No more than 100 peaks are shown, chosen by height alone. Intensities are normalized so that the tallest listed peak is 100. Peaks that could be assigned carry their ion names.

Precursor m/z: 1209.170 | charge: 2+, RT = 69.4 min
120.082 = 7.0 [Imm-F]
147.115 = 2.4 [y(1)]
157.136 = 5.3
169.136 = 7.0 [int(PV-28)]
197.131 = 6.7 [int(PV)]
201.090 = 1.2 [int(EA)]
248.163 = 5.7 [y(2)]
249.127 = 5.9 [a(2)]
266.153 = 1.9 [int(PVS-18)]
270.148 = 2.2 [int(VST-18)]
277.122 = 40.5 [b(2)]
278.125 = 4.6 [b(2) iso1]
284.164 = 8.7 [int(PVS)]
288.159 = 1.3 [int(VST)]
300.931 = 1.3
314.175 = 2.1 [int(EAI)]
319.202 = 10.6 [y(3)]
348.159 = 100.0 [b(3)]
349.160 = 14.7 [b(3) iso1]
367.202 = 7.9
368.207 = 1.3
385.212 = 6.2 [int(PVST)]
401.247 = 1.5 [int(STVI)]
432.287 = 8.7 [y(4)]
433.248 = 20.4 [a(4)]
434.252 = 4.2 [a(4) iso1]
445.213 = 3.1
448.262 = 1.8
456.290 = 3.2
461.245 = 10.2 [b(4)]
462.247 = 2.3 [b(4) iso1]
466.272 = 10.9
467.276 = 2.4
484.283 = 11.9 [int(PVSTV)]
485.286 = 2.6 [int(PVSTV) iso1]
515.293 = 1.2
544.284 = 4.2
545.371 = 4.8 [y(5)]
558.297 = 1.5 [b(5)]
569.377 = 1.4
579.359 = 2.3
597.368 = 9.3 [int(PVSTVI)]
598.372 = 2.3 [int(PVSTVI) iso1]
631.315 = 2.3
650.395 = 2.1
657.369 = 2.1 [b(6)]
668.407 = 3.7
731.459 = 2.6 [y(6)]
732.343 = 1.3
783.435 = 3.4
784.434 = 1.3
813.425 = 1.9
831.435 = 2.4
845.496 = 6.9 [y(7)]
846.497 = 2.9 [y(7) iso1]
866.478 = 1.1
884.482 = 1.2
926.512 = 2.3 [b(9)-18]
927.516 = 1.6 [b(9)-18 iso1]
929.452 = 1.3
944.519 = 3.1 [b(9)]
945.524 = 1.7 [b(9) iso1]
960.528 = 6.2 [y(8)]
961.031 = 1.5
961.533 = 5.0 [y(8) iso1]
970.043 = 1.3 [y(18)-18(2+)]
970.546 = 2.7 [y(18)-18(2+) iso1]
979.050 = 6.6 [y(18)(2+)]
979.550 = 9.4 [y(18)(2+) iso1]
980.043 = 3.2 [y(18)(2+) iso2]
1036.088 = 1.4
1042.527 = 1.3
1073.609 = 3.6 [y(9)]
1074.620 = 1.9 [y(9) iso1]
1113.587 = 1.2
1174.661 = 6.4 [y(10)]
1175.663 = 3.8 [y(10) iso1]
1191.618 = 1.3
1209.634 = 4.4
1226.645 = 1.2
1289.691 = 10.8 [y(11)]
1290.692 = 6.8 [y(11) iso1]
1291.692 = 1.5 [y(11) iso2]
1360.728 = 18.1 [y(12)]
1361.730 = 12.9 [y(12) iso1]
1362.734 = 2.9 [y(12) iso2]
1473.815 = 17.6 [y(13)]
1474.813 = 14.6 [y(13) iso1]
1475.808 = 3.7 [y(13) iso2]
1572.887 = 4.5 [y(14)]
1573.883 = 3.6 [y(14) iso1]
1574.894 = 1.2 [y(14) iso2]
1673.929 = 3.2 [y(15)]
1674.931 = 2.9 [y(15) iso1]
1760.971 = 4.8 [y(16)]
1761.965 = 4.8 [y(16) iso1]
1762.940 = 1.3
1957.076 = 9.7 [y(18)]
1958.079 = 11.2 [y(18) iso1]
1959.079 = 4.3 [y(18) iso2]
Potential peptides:
1. FEAIPVSTVIADTIDNWLLATK: 99%
Modified residues: none
Monoisotopic mass: 2416.2890 Da
Backbone bonds with an ion: 20 of 21
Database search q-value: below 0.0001
Protein match: DEAD-box ATP-dependent RNA helicase CshB (cshB, A0AB35FYJ9)
Position in protein: 209-230

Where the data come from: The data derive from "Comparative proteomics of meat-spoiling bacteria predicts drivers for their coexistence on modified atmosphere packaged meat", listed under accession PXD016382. Protease for the digest: trypsin. The instrument in this experiment was Q Exactive HF-X; ions were fragmented by HCD.